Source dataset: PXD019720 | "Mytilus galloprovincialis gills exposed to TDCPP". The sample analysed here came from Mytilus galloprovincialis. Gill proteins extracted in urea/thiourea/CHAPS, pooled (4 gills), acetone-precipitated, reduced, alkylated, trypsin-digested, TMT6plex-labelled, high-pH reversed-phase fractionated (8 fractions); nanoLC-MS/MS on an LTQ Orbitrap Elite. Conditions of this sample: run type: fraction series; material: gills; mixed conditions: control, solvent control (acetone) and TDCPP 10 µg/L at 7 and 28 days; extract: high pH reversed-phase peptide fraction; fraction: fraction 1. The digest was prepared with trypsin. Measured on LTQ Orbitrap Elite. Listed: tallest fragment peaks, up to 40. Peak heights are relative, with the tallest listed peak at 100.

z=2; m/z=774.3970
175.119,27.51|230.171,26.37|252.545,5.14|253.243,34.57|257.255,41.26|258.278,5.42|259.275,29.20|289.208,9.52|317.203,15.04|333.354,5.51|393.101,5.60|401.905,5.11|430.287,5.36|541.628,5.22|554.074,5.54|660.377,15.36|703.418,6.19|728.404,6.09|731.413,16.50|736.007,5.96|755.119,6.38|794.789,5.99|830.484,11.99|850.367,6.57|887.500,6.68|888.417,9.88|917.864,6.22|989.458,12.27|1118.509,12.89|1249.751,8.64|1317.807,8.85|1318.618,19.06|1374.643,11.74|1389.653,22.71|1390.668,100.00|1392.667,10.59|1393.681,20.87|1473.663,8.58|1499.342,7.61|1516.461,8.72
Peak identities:
175.119: y1
230.171: tag ion
289.208: a1
317.203: b1
430.287: b2
660.377: b4
703.418: a5
731.413: b5
830.484: b6
887.500: b7
888.417: y8
989.458: y9
1118.509: y10
Leading candidate: (tmt)-SIETAVGQNEDR [high]
PTMs: a TMT 6/10/11-plex tag on the N-terminus
Elemental formula: C60[13C]4H107N18[15N]O25
Calculated monoisotopic mass: 1546.7790 Da
Error: +0.3 ppm
Bond coverage: 8 of 11
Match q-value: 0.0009
Protein: Leucine-rich repeat-containing protein 45 (MGAL_10B000143, A0A8B6BX41)
Order not shown by the fragments: Q8-D11